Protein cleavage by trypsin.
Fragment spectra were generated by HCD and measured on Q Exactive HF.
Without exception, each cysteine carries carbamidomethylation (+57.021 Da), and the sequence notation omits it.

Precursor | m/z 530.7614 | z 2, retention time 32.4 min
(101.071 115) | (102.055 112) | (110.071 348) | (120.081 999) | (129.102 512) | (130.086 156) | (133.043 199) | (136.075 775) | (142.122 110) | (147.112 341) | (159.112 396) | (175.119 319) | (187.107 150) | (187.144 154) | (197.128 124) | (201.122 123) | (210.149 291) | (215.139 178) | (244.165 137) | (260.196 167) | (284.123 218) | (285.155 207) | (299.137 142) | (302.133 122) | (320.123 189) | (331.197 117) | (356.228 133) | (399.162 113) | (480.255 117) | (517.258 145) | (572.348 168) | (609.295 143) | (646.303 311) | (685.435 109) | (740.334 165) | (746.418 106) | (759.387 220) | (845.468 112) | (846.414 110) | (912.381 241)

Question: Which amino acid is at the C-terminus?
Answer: The residue is lysine (K).

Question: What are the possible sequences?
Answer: (+42.01)-ATSIEADSPK, very high, 99%

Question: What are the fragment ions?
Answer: 102.055 = immonium E; 129.102 = y1-H2O; 130.086 = y1-NH3; 147.112 = y1; 187.107 = a2; 244.165 = y2; 284.123 = b3-H2O; 302.133 = b3; 331.197 = y3; 517.258 = y5; 646.303 = y6; 759.387 = y7; 846.414 = y8

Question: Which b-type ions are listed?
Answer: b3.

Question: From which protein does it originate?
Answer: Calmodulin-A-like (LOC116302053, A0A6P8IK73, Actinia tenebrosa), residues 2 to 11.